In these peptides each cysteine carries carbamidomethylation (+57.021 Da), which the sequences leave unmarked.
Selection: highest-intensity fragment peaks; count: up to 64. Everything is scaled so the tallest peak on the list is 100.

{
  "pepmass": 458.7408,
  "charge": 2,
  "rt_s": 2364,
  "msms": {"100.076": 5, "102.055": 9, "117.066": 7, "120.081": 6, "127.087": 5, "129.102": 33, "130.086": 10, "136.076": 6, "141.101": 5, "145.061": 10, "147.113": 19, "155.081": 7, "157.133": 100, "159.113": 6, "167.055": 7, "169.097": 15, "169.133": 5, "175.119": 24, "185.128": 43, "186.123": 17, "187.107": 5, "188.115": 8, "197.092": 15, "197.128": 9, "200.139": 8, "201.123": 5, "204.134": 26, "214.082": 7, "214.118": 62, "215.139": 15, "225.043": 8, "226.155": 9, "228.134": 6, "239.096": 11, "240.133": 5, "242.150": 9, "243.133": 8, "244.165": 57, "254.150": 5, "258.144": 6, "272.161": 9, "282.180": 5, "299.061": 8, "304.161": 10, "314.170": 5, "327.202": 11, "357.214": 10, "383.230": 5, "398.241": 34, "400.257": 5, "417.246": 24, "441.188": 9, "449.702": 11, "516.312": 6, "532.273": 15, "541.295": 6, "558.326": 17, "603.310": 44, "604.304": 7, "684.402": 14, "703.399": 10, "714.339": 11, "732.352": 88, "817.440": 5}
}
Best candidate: ALEADLER
Estimated confidence: firm, 99%
Modifications: none
Formula: C38H65N11O15
Explained intensity: 38%
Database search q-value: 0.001
Protein: Protein CASP (AXG93_2278s1520, A0A176WI88)
Protein's organism: Marchantia polymorpha
Observed mass: 915.467 Da
Order taken from the database: A1-L2
Assignments:
102.055 imm. E
157.133 a2
175.119 y1
185.128 b2
304.161 y2
314.170 b3
417.246 y3
532.273 y4
603.310 y5
714.339 y6-H2O
732.352 y6

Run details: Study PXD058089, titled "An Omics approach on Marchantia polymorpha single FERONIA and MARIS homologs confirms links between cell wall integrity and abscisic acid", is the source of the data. The sample analysed here came from Marchantia polymorpha. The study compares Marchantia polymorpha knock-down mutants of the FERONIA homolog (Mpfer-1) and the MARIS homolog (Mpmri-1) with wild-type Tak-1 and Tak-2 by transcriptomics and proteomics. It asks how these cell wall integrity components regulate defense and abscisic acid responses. Recorded for this sample: run type: fraction series; material: thallus with rhizoids; pooled conditions: Tak-1, Tak-2, Mpfer-1, Mpmri-1; extract: strong cation exchange fractionation; fraction: SCX fraction 5. The protein sample was treated with trypsin for digestion. The peptide ions were fragmented by HCD; the mass spectrometer was Q Exactive Plus.